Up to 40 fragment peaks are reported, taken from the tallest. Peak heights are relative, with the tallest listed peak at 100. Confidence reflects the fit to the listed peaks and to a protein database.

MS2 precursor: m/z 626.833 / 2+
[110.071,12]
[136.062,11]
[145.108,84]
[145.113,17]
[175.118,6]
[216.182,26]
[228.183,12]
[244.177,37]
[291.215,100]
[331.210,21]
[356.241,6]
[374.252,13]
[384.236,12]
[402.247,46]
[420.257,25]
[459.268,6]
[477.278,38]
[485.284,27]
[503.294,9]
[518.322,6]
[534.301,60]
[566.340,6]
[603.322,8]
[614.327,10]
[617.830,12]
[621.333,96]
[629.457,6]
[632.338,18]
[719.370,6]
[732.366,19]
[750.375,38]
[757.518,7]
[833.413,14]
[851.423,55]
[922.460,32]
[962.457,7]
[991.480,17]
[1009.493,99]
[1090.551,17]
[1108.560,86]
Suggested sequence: [iTRAQ4plex]-VSATESGGEK[iTRAQ4plex]
Reliability: firm
Could also be: none close
Molecular formula: C46[13C]6H89N13[15N]2O20
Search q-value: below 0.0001
Protein match: Cylicin-2 (Cylc2, A0A571BEE2)
Species: Mus musculus
Order taken from the database: none
Annotation: 145.108 tag ion; 216.182 a1; 244.177 b1; 291.215 y1; 331.210 b2; 374.252 a3; 384.236 b3-H2O; 402.247 b3; 420.257 y2; 459.268 y3-H2O; 477.278 y3; 485.284 b4-H2O; 503.294 b4; 534.301 y4; 603.322 y5-H2O; 614.327 b5-H2O; 617.830 parent-H2O^2; 621.333 y5; 632.338 b5; 719.370 b6; 732.366 y6-H2O; 750.375 y6; 833.413 b8; 851.423 y7; 922.460 y8; 962.457 b9; 991.480 y9-H2O; 1009.493 y9

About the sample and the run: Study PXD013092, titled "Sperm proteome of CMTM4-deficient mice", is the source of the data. The biological source of the sample is Mus musculus. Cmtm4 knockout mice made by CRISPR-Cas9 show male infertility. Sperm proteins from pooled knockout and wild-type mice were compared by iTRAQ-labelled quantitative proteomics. Conditions of this sample: material: sperm; itraq mix: Cmtm4 knockout and wild type. Digestion protease: trypsin. The experiment used Q Exactive as its mass spectrometer.